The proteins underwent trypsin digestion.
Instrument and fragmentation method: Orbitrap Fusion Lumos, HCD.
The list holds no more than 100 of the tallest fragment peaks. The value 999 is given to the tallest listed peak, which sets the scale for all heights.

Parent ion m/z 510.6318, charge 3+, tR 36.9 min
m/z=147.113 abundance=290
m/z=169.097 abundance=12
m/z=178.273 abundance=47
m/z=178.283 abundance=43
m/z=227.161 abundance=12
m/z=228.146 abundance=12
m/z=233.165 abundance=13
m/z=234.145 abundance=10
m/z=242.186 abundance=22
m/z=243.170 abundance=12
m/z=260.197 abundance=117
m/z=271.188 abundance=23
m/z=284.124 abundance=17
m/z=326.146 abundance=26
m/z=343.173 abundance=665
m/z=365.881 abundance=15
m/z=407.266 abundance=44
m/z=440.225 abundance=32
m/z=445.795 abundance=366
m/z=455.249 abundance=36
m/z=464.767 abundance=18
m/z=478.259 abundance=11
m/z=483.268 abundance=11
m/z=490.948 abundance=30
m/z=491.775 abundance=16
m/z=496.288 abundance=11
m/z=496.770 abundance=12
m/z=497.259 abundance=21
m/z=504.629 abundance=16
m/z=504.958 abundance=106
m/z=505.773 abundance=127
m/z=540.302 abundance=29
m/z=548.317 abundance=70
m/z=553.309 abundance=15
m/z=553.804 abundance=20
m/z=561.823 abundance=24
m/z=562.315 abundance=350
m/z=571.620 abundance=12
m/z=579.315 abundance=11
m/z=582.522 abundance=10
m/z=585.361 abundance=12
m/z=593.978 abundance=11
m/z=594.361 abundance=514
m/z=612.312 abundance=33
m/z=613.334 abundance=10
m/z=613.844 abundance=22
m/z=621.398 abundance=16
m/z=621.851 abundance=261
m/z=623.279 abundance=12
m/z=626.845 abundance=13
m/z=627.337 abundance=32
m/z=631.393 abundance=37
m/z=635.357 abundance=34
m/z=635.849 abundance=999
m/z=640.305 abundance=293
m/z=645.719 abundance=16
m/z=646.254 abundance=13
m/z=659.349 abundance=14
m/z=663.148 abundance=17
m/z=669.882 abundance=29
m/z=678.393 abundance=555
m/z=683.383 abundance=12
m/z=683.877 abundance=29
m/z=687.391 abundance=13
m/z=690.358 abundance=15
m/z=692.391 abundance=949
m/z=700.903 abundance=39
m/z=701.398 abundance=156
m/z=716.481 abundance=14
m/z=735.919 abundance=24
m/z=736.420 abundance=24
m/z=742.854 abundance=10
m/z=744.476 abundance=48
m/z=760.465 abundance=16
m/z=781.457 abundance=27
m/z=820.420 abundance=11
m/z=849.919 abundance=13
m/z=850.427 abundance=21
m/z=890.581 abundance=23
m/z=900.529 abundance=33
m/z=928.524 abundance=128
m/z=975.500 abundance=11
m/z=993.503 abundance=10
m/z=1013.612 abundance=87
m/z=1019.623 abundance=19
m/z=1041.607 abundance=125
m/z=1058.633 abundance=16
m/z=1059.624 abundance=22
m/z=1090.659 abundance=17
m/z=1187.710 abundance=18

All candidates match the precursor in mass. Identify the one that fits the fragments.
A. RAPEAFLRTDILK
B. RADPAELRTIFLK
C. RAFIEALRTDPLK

Choose B, RADPAELRTIFLK. Tally of matched b and y ions: 7 for A, 20 for B and 6 for C.

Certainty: very high, 99%
Marked peaks: b11++ at 635.849; b12++ at 692.391; b3+ at 343.173; y12-H2O++ at 678.393; y10++ at 594.361; y7++ at 445.795; b10++ at 562.315; b6+ at 640.305; y1+ at 147.113; b9++ at 505.773; y2+ at 260.197; prec-NH3+++ at 504.958; y3+ at 407.266; b8++ at 455.249; a6+ at 612.312; b4+ at 440.225; b11-NH3++ at 627.337; b12-NH3++ at 683.877; b3-NH3+ at 326.146; y7+ at 890.581; y2-H2O+ at 242.186; b9-NH3++ at 497.259; b10-NH3++ at 553.804; y8+ at 1019.623; y10+ at 1187.710; y9+ at 1090.659; ADP internal at 284.124; prec-H2O+++ at 504.629; y6-NH3+ at 760.465; y5+ at 621.398; b10-H2O++ at 553.309; y12++ at 687.391; b11-H2O++ at 626.845; PA internal at 169.097; b6-NH3+ at 623.279; b2+ at 228.146; b12-H2O++ at 683.383; y2-NH3+ at 243.170; b9-H2O++ at 496.770; y10-H2O++ at 585.361; b9-NH3+ at 993.503